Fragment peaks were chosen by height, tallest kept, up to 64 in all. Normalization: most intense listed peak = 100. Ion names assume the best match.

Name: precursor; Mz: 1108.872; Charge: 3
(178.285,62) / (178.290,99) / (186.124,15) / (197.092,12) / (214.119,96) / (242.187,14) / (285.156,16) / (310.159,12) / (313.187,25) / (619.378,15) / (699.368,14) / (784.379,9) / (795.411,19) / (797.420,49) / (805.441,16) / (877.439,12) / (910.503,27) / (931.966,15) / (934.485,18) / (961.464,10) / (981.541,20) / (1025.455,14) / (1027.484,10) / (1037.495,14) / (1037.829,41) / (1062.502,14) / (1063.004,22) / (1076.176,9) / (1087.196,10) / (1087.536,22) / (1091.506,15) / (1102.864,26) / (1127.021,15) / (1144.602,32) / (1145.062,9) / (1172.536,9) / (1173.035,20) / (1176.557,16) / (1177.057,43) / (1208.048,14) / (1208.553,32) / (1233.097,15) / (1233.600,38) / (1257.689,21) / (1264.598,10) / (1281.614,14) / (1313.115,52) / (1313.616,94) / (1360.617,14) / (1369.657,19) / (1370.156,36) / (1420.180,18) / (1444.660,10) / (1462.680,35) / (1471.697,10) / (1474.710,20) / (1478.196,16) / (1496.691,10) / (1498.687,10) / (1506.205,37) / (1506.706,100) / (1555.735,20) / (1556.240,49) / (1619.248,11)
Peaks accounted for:
* 186.12 = a2
* 197.09 = b2-NH3
* 214.12 = b2
* 285.16 = b3
* 797.42 = y6
* 910.50 = y7
* 931.97 = y15++
* 981.54 = y8
* 1025.46 = b18-H2O++
* 1037.83 = y26+++
* 1102.86 = p-H2O+++
* 1144.60 = y9
* 1172.54 = b20++
* 1173.04 = b20++ iso1
* 1208.05 = b21++
* 1208.55 = b21++ iso1
* 1257.69 = y10
* 1264.60 = b22++
* 1313.12 = b23++
* 1313.62 = b23++ iso1
* 1444.66 = b13-H2O
* 1462.68 = b13
* 1556.24 = y26++
Plausible peptides:
1. NVAVFDTAFHQTMPEESYLYALPYNLYK: very likely
Modified residues: none
Calculated mass: 3323.5849 Da
Taxon: Escherichia coli
Measured neutral mass: 3323.594 Da
Residues the ladder does not order: N1-V2, V4-M13, P14-Y18, Y24-K28

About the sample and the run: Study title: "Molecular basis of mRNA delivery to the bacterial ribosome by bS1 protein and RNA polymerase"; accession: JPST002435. The sample derives from Escherichia coli. Sample details: fraction: peptide SEC fraction 6. Enzymatic digestion was performed using trypsin. MS2 spectra: HCD, acquired on Orbitrap Fusion Lumos.